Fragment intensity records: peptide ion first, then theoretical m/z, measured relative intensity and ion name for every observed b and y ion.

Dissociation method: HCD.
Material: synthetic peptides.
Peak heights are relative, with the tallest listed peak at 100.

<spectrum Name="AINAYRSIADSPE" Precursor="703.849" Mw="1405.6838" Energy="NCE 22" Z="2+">
<mass>148.060 185.128 245.113 299.171 332.145 370.208 445.248 447.172 518.209 533.272 538.280 554.767 581.796 611.789 630.323 631.293 668.331 689.373 718.325 776.405 874.427 889.489 960.526 1037.490 1075.553 1108.527 1162.585 1222.570</mass>
<i>1 5 100 4 20 4 1 4 5 1 2 1 5 3 2 1 1 3 1 1 2 9 8 4 13 2 39 5</i>
<ion>"y1" "b2" "y2" "b3" "y3" "b4" "b8(2+)" "y4" "y5" "b5" "b10(2+)" "y10(2+)" "b11(2+)" "y11(2+)" "b12(2+)" "y6" "y12(2+)" "b6" "y7" "b7" "y8" "b8" "b9" "y9" "b10" "y10" "b11" "y11"</ion>
</spectrum>

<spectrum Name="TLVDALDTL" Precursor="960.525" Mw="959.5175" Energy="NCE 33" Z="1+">
<mass>215.139 233.150 314.207 348.177 429.234 500.271 613.356 728.383</mass>
<i>100 11 13 4 30 31 8 4</i>
<ion>"b2" "y2" "b3" "y3" "b4" "b5" "b6" "b7"</ion>
</spectrum>

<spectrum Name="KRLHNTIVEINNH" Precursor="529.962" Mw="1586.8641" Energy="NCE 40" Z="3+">
<mass>156.077 268.177 270.120 285.203 325.198 375.722 384.163 398.287 432.264 481.798 497.247 535.346 546.320 626.289 649.389 725.358 750.437 838.442 863.521 962.589 1091.632</mass>
<i>100 29 42 8 34 92 42 4 27 11 36 35 14 33 19 40 12 5 9 4 7</i>
<ion>"y1" "b4(2+)" "y2" "b2" "b5(2+)" "b6(2+)" "y3" "b3" "b7(2+)" "b8(2+)" "y4" "b4" "b9(2+)" "y5" "b5" "y6" "b6" "y7" "b7" "b8" "b9"</ion>
</spectrum>

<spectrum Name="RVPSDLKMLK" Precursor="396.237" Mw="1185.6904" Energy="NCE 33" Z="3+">
<mass>147.113 177.118 256.177 260.170 260.197 316.712 391.237 440.262 464.258 519.332 520.800 555.289 632.416 668.373 747.443 796.468 834.475 927.508</mass>
<i>32 1 31 2 15 9 26 8 6 23 2 100 4 19 3 5 2 2</i>
<ion>"y1" "b3(2+)" "b2" "y4(2+)" "y2" "y5(2+)" "y3" "b4" "b8(2+)" "y4" "b9(2+)" "b5" "y5" "b6" "y6" "b7" "y7" "b8"</ion>
</spectrum>